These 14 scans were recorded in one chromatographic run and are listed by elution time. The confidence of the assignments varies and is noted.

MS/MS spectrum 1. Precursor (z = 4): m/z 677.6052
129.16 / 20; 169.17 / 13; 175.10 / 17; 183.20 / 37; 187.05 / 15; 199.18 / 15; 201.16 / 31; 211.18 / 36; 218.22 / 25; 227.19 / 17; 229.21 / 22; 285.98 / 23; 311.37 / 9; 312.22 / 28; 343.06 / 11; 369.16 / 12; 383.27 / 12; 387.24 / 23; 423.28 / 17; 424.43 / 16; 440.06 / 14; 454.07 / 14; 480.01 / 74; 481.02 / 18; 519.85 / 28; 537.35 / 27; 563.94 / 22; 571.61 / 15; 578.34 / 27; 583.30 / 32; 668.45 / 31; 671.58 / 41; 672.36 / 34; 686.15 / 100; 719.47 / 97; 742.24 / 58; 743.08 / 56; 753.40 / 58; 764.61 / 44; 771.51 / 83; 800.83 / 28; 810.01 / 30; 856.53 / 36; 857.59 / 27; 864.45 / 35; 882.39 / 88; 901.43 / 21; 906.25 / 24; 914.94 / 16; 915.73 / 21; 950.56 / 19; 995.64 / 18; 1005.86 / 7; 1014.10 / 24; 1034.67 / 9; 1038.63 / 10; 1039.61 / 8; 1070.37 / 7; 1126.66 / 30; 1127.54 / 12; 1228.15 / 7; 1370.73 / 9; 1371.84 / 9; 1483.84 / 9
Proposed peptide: EVPVKEKPSFELSGALLEDTNTFR with an M+1 precursor
Conf.: 99%
Next best: nothing close
From protein: Smad nuclear-interacting protein 1 (Snip1, Q8BIZ6)
Observed mass: 2706.392 Da (M+1 peak)
Fragment annotation:
882.39 y7
753.40 y6
764.61 b14^2
856.53 b16^2
211.18 b2-H2O
201.16 a2
537.35 y4
229.21 b2
995.64 y8
423.28 y3
175.10 y1
571.61 b10^2 or b16^3

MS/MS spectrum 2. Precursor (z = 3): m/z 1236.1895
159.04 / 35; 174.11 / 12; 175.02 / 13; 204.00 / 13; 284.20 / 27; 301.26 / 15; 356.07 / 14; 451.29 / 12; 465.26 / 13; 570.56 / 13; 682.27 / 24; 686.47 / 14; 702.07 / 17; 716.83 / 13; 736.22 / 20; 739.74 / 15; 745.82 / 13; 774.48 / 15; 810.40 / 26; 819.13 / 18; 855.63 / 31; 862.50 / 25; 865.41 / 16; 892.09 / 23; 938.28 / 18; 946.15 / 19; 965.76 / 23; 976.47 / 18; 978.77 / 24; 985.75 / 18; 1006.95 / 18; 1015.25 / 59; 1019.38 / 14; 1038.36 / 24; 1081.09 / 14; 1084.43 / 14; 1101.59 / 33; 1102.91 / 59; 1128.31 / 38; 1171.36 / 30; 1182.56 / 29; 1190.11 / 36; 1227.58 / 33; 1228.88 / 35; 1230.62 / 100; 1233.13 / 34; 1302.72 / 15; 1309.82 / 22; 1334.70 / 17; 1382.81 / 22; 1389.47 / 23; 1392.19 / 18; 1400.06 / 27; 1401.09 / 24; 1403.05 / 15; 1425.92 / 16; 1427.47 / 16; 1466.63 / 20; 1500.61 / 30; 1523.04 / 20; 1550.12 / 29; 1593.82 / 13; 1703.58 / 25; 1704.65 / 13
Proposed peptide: WNSN[+0.9840]DLMDKMESPEPEESQDEIYQQSGSEFR
Conf.: 30%
Next best: WNSNDLMDKMESPEPEESQDEIYQQSGSEFR with an M+1 precursor, probability 30%; WNSNDLMDKMESPEPEESQ[+0.9840]DEIYQQSGSEFR, probability 15%; anything else, probability 25%
Observed mass: 3705.547 Da
Fragment annotation, taking the likeliest candidate:
1230.62 precursor-H2O^3
1015.25 y17^2
1128.31 y19^2
159.04 Imm-W
1101.59 y9
1182.56 b20^2
284.20 b2-NH3
810.40 y7
862.50 b7
682.27 y6
938.28 y8
301.26 b2
1593.82 y27-H2O^2
175.02 y1
451.29 y3

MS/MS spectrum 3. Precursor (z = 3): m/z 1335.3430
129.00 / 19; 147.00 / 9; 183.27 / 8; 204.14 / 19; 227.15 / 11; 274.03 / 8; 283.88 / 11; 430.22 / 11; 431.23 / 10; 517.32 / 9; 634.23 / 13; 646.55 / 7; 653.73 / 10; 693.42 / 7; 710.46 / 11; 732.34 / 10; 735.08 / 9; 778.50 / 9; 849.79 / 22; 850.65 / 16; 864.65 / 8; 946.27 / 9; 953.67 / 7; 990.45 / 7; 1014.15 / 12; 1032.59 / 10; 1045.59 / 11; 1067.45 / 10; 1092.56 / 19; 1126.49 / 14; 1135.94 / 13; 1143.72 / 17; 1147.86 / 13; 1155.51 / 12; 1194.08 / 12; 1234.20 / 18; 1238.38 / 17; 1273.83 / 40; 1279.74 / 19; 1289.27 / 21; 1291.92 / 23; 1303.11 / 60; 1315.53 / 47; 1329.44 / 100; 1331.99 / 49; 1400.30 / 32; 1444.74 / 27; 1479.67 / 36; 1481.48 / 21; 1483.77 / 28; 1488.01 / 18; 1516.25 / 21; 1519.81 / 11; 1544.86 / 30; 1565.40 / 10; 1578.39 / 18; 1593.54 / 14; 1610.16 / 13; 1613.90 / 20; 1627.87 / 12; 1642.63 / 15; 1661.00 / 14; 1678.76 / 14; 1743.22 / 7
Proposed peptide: SPGQLQRPTGVAVDTNGDIIVADYDNRWVSIFSPEGK with an M+2 precursor
Conf.: 60%
Next best: anything else, probability 40%
Observed mass: 4003.007 Da (M+2 peak)
Fragment annotation:
1291.92 b13 or b25^2
129.00 y1-H2O
204.14 y2
1661.00 b31-H2O^2 or b17-H2O
1678.76 b17
1014.15 b28^3
430.22 y4
710.46 y12^2
147.00 y1
517.32 y5
864.65 b8 or y8
646.55 b13^2
693.42 y18-H2O^3
1743.22 b32^2

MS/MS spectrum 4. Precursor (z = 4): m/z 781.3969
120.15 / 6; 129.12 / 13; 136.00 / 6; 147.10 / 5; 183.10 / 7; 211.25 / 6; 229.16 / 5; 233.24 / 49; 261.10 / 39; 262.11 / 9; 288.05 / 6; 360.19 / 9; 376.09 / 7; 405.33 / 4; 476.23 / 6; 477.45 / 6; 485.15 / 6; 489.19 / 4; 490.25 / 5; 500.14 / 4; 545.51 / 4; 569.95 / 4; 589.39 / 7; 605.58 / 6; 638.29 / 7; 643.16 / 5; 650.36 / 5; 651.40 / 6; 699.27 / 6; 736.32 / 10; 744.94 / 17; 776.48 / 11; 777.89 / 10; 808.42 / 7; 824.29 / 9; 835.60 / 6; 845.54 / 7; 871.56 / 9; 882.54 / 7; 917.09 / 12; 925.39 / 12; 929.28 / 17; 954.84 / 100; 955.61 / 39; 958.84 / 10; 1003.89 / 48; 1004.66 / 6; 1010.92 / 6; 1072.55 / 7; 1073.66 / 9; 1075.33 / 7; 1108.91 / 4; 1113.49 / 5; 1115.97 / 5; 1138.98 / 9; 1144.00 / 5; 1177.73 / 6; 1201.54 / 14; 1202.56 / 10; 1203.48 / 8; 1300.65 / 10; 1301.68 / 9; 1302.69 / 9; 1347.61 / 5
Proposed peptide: LFNDVQEKAIEEQMVAVKDVVMEPTMK with an M+1 precursor
Conf.: 98%
Next best: nothing close
From protein: RNA cytidine acetyltransferase (Nat10, Q8K224)
Observed mass: 3121.558 Da (M+1 peak)
Fragment annotation:
954.84 y25^3
233.24 a2
1003.89 y26^3
261.10 b2
129.12 y1-H2O
736.32 y6
1138.98 y20^2
835.60 y7
1177.73 y10
120.15 Imm-F
699.27 b6-H2O
476.23 y4
147.10 y1
1144.00 b20^2
1347.61 y12
490.25 b4

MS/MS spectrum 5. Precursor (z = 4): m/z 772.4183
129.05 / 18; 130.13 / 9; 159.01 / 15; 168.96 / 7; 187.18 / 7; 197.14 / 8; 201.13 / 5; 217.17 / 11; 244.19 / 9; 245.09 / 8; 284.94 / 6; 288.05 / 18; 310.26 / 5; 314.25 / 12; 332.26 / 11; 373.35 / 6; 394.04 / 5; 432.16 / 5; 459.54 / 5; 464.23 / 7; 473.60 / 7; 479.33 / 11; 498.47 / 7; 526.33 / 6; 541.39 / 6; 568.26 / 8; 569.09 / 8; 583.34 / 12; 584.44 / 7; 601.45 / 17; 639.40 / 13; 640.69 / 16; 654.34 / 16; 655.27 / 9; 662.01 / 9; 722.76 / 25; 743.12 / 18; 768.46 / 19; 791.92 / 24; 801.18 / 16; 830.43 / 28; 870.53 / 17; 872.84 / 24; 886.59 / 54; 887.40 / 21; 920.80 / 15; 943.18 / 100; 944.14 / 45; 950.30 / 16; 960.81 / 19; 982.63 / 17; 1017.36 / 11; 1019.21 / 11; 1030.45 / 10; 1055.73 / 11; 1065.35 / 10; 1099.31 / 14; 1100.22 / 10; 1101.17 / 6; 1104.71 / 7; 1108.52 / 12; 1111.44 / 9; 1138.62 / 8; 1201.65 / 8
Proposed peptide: RQWEDDPPNVHIIGNLPFSVSTPLIIK with an M+1 precursor
Conf.: 99%
Next best: nothing close
From protein: Dimethyladenosine transferase 1, mitochondrial (Tfb1m, Q8JZM0)
Observed mass: 3085.644 Da (M+1 peak)
Fragment annotation:
943.18 b16^2
886.59 b15^2
830.43 b6
872.84 y24^3
129.05 a1 or y1-H2O
870.53 y8
982.63 b17-H2O^2
601.45 y11^2
801.18 b13^2
159.01 Imm-W
583.34 y5
1108.52 b19^2
479.33 y9^2
1065.35 b18^2
1138.62 b9
187.18 y3^2
1104.71 y10
464.23 b7^2
373.35 y3

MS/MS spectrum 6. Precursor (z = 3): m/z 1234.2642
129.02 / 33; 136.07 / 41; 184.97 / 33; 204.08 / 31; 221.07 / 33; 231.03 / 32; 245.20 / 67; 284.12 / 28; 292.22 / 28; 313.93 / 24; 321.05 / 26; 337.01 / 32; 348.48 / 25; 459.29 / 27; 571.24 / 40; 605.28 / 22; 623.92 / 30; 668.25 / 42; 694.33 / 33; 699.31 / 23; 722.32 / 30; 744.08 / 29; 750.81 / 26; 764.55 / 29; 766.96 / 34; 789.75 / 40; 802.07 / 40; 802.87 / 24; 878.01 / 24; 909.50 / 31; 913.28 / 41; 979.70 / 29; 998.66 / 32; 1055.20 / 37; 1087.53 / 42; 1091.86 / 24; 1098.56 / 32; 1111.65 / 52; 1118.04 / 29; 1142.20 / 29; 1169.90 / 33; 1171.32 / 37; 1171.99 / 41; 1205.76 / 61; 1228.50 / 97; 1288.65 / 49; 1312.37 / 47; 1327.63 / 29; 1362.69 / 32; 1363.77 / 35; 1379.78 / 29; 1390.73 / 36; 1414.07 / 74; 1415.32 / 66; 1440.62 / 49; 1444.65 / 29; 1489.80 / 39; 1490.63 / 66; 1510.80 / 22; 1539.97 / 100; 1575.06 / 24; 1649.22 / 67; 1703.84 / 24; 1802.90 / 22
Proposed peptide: no peptide assigned
Observed mass: 3699.771 Da

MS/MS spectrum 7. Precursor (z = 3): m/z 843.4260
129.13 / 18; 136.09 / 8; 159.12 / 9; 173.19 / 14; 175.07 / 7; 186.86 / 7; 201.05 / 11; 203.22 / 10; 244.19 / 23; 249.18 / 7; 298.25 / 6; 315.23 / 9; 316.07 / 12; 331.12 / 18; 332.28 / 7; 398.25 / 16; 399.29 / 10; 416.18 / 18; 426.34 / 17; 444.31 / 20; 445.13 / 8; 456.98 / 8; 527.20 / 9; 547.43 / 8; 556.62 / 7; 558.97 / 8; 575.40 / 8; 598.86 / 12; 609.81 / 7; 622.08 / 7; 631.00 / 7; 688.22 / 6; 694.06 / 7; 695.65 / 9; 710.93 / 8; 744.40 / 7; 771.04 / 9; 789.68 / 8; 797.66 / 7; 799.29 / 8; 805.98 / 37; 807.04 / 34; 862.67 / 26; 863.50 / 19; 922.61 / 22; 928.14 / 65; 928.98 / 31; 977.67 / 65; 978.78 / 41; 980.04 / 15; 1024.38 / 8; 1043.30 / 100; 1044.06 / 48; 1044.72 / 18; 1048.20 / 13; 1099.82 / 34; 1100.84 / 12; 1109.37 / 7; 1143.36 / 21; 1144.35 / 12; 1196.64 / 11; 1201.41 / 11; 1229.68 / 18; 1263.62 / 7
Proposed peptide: AGDSLMVMIAMKMEHTIKAPK[+226.0776]
Conf.: 30%
Next best: AGDSLMVMIAMKMEHTIK[+226.0776]APK, probability 20%; AGDSLMVMIAMK[+226.0776]MEHTIKAPK, probability 20%; anything else, probability 30%
The peaks do not settle the modification site.
Observed mass: 2527.256 Da
Fragment annotation, taking the likeliest candidate:
1043.30 y16^2
977.67 y15^2
928.14 y14^2
805.98 y12^2
1099.82 y17^2
862.67 y13^2
244.19 b3
1143.36 y18^2
444.31 b5
331.12 b4
129.13 b2
416.18 a5
426.34 b5-H2O
445.13 b5 M+1
547.43 a6
1263.62 y9-NH3

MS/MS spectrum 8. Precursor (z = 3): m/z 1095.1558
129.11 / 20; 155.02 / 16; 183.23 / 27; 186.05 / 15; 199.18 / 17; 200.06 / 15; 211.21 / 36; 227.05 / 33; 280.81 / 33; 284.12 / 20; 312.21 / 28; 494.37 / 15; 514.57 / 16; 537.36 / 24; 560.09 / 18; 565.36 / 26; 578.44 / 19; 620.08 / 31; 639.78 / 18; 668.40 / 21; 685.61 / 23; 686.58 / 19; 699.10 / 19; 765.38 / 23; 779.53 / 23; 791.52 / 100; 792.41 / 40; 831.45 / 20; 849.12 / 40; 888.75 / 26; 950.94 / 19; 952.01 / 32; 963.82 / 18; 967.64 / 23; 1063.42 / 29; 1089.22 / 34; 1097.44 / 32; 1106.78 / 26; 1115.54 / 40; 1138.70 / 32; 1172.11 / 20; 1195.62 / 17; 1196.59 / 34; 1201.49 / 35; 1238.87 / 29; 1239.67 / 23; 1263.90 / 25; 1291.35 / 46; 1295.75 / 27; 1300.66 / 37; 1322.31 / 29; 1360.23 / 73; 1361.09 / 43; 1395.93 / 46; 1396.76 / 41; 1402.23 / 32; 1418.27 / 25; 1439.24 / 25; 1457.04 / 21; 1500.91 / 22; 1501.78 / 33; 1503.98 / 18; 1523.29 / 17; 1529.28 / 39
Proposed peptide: PEGPIAAQMLSFVMDDPDFESDESDTQRR
Conf.: 90%
Next best: nothing close
From protein: Rab-like protein 6 (Rabl6, Q5U3K5)
Observed mass: 3282.446 Da
Fragment annotation:
791.52 y13^2
1360.23 y23^2
1395.93 y24^2
849.12 y14^2
1529.28 y27^2
1089.22 precursor-H2O^3
227.05 b2
280.81 y4^2
1138.70 y19^2
565.36 b6
537.36 a6
685.61 y11^2
1500.91 y26^2
284.12 b3
560.09 y4
199.18 a2
494.37 b5

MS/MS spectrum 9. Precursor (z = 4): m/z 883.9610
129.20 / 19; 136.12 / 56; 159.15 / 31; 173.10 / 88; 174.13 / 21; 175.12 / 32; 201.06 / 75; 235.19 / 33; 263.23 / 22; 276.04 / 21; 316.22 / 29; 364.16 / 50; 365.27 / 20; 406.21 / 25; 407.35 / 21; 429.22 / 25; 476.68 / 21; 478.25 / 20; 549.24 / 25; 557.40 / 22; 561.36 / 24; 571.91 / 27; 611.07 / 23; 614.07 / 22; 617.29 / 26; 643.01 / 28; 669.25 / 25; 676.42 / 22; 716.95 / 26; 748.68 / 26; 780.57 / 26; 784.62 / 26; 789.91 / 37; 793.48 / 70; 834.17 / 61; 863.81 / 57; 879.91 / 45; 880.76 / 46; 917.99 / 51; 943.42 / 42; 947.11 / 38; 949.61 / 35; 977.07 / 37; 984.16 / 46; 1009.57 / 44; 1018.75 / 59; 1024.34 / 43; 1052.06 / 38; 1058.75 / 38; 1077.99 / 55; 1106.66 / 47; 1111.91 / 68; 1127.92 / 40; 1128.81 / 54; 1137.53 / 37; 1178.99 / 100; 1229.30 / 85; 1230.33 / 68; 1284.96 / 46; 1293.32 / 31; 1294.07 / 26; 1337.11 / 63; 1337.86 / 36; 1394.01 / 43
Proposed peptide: TVYVGNLNSQTTTADQLLEFFKQ[+0.9840]VGEVKFVR
Conf.: 70%
Next best: TVYVGNLNSQTTTADQ[+0.9840]LLEFFKQVGEVKFVR, probability 15%; anything else, probability 15%
The peaks do not settle the modification site.
From protein: Splicing regulatory glutamine/lysine-rich protein 1 (Srek1, Q8BZX4)
Observed mass: 3531.815 Da
Fragment annotation, taking the likeliest candidate:
1178.99 y20^2
173.10 a2
1229.30 y21^2
201.06 b2
1111.91 y29^3
1337.11 y23^2
136.12 Imm-Y
1077.99 y18^2
364.16 b3
1394.01 y24^2
1024.34 y27^3
1127.92 y19^2
175.12 y1
1293.32 y22^2
617.29 b6-NH3
669.25 y11^2
549.24 y4
614.07 y15^3

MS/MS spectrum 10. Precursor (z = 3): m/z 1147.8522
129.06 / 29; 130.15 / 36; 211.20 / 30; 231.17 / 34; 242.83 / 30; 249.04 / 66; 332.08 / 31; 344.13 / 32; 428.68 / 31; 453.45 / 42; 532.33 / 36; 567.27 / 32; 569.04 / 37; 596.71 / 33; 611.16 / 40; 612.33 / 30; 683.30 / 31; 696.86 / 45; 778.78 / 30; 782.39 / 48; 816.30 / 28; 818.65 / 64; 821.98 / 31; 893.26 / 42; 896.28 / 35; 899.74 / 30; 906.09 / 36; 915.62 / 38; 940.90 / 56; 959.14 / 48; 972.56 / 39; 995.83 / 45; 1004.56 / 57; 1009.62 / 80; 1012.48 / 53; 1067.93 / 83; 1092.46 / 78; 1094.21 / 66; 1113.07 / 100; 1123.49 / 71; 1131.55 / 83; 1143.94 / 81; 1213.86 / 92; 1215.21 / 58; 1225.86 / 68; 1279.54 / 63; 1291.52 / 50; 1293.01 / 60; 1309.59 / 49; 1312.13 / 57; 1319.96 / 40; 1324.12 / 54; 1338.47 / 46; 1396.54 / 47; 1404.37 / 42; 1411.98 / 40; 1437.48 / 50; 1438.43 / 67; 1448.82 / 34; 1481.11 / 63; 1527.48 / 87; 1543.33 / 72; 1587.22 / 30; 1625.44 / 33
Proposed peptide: no reliable match
Observed mass: 3440.535 Da

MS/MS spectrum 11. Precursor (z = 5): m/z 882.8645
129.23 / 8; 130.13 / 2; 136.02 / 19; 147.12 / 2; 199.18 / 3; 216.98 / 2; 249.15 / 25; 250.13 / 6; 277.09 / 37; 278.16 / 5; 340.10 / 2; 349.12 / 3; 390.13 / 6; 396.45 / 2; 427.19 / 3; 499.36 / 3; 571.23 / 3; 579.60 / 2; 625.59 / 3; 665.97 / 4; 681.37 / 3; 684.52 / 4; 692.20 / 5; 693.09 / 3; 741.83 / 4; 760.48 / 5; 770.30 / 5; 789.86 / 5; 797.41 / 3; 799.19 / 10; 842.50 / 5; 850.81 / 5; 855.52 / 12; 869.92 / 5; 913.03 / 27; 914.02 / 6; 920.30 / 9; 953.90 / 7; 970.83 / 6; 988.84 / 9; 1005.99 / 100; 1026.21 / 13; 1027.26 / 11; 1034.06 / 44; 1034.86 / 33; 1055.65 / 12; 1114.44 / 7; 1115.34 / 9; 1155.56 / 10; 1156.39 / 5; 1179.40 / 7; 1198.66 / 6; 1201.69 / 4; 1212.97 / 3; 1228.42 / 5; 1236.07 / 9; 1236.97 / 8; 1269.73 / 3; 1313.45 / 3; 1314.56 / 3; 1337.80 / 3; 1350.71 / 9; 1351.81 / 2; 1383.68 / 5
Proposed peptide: YLLPSLEKELFLAEHSDLEEGGLDLNVSLKPVSFYISDK with an M+2 precursor
Conf.: 98%
Next best: nothing close
From protein: Caspase activity and apoptosis inhibitor 1 (Caap1, Q8VDY9)
Observed mass: 4409.286 Da (M+2 peak)
Fragment annotation:
277.09 b2
913.03 y16^2
249.15 a2
136.02 Imm-Y
1026.21 y28^3 or y19^2
1055.65 y9 or b9-H2O
855.52 y15^2
799.19 y14^2
1155.56 y21^2
1236.07 b22^2
1114.44 b19^2
390.13 b3
1383.68 y12
741.83 y13^2
349.12 y3
1269.73 y23^2
147.12 y1

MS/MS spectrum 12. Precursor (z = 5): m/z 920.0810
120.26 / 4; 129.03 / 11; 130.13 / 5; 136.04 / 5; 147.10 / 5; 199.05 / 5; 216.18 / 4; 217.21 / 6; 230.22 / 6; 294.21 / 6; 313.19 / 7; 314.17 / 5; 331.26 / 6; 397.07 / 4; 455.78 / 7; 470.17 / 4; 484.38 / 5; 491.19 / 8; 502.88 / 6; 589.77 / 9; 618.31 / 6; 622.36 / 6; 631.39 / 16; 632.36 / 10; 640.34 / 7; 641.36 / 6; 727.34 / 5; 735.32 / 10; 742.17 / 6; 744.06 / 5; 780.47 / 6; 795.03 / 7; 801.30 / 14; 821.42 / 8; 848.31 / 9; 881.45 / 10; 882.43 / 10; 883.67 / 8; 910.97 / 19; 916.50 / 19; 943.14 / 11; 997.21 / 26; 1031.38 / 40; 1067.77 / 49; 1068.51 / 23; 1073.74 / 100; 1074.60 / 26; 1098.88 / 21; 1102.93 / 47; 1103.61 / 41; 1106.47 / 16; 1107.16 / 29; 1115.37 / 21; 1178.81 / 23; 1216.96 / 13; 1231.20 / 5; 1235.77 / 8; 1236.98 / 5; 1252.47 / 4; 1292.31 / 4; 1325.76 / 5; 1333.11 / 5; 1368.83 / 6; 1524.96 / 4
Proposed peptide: IASHYYITNDTVQTYNQLLKPTLSEIELFRVFSLSSEFK with an M+1 precursor
Conf.: 85%
Next best: anything else, probability 15%
From protein: U5 small nuclear ribonucleoprotein 200 kDa helicase (Snrnp200, Q6P4T2)
Observed mass: 4595.369 Da (M+1 peak)
Fragment annotation:
1073.74 y27^3
1115.37 y19^2
631.39 b11-H2O^2
1106.47 y28^3 or y19-H2O^2
129.03 y1-H2O
943.14 b16^2
735.32 b6
589.77 b10^2
848.31 b7
1235.77 y21^2
795.03 y13^2
640.34 b11^2
294.21 y2
147.10 y1
136.04 Imm-Y
120.26 Imm-F
1292.31 y22^2

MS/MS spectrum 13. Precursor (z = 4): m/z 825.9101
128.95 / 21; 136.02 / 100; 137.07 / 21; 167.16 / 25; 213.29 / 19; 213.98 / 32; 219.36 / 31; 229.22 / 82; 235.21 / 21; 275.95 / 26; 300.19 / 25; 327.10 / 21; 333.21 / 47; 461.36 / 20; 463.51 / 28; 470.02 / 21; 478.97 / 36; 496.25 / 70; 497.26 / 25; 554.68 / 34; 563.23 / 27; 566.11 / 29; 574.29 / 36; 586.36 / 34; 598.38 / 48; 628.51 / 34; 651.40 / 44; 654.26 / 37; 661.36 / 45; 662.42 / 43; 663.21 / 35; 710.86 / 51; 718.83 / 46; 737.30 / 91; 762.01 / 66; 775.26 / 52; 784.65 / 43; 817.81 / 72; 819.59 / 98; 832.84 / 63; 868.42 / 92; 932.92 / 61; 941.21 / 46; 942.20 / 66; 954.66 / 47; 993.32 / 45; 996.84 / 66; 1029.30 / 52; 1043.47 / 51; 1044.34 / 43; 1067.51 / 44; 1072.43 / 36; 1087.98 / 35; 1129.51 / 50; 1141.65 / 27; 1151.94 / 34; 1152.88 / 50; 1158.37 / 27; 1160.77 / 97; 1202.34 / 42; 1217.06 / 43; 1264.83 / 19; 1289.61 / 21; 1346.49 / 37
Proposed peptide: KFTYRGVDLDQLLDMSYEQLM[+15.9949]QLYSAR with an M+1 precursor
Conf.: 95%
Next best: nothing close
From protein: Small ribosomal subunit protein uS19 (Rps15, P62843)
Observed mass: 3299.611 Da (M+1 peak)
Fragment annotation:
136.02 Imm-Y
737.30 y6
496.25 y4
942.20 b16^2
832.84 b14^2
932.92 y15^2 or b16-H2O^2
775.26 b13^2
598.38 b10^2
333.21 y3
718.83 b12^2
1346.49 b22^2
1087.98 b18^2
1151.94 b19^2
1158.37 y19-H2O^2 or y19-NH3^2
563.23 y9^2
275.95 b2
167.16 y3^2
497.26 y4 M+1

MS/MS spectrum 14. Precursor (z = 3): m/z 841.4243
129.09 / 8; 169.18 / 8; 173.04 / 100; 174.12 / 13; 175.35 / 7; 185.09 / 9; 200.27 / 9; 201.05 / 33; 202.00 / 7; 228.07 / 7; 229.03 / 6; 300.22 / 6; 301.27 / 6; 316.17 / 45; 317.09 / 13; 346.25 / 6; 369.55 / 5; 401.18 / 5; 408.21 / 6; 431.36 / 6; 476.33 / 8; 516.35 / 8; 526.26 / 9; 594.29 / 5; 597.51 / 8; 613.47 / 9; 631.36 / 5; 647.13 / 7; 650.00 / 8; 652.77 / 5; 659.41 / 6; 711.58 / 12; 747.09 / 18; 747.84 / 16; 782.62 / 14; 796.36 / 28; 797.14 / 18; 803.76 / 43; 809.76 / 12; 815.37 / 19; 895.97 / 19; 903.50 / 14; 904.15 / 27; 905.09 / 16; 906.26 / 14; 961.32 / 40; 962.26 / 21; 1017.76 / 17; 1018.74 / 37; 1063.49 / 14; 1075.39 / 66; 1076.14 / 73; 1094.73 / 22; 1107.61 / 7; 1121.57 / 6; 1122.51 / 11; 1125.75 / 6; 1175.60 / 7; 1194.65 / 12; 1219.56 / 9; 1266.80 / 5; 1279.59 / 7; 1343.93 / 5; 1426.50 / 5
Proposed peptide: QAAAEKMVQAFMERNSELQALR with an M+1 precursor
Conf.: 40%
Next best: anything else, probability 60%
Observed mass: 2521.251 Da (M+1 peak)
Fragment annotation:
961.32 b17^2
796.36 b14^2
747.84 y12^2
200.27 b2
1175.60 b11
300.22 b6^2

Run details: Derived from Mus musculus. Sample details: strain: Swiss; material: brain synaptic membrane fraction; time: postnatal day 15; extract: immunoprecipitation, on-bead tryptic digest. Digestion was done with trypsin. Fragment spectra were generated by HCD and measured on Orbitrap Fusion Lumos. Fragment m/z values are accurate only to about 0.5.